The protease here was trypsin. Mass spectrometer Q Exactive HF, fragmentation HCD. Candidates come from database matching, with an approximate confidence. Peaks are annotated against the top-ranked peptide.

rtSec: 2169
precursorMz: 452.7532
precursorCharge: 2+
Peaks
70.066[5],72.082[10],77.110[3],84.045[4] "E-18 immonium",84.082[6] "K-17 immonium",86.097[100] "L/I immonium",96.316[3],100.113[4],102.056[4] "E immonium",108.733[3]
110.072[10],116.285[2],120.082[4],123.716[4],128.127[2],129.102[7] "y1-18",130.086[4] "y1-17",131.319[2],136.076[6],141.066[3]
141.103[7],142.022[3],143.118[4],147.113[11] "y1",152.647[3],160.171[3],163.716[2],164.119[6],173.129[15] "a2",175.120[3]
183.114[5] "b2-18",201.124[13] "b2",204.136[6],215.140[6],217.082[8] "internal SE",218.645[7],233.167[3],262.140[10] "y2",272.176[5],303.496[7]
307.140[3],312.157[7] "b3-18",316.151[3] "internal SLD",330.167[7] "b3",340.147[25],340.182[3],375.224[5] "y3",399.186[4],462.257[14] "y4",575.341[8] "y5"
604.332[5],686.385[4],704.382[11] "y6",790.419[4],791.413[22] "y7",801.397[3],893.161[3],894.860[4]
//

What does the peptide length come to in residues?
Residue count: 8.

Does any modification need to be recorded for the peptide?
Modifications to report: none.

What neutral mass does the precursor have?
With 1.00728 as the proton mass, (m/z − 1.00728) × 2 = 903.492 Da.

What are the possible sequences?
LSEISLDK (0.99)